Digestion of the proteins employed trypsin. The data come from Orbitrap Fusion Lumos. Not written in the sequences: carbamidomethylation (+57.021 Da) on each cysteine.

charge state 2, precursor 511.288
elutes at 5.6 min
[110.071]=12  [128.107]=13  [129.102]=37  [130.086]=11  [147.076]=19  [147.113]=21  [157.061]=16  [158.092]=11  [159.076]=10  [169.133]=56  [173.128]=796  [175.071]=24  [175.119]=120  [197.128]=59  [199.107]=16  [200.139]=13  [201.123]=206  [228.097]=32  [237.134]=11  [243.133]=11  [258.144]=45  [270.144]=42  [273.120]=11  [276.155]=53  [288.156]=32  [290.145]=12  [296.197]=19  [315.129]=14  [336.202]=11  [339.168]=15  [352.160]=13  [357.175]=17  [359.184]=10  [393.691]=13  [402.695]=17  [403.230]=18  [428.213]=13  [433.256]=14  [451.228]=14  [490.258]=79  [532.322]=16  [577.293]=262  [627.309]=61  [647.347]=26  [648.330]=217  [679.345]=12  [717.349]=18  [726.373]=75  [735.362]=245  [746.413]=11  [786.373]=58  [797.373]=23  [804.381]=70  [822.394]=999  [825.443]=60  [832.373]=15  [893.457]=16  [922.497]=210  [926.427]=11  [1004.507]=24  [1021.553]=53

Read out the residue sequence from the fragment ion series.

Converting the precursor at m/z 511.288 (2+) to neutral mass gives 1020.561 Da.

y series, C-terminal end first, starting from the mass of water plus a proton (19.018):
y1 147.113: +128.095 = K
y2 276.155: +129.042 = E
y 627.309: +351.154 = a gap, not read here
y 726.373: +99.064 = V
y 825.443: +99.070 = V
y 922.497: +97.054 = P
Last y ion to whole peptide (MH+): 99.07 = V

b series | from N-terminus | start H+ (1.007):
b2 197.128: +196.121 = a gap that may be P + V (this step gives no order)
b3 296.197: +99.069 = V
b5 532.322: +236.125 = a gap that may be H + V (this step gives no order)
b7 746.413: +214.091 = a gap that may be D + V (this step gives no order)
Delta mass, final b ion to full peptide (MH+ minus water): 257.15 = a gap that may be E + K, or R + T (this step gives no order)

The complement of y 627.309 lies 137.05 from b 532.322: H

Result: VPVVH<214.091>EK, incomplete where a mass is shown.

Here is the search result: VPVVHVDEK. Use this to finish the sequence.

VD accounts for the 214.091 gap (calc. 214.095).
Calculated mass 1020.560 Da; observed 1020.561 Da.

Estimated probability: 99%
Peak annotations:
- imm(H), 110.071
- y1-H2O, 129.102
- y1-NH3, 130.086
- y1, 147.113
- a2, 169.133
- b2, 197.128
- y2-H2O, 258.144
- y2, 276.155
- b3, 296.197
- b5, 532.322
- y5, 627.309
- y6, 726.373
- b7, 746.413
- y7, 825.443
- y8, 922.497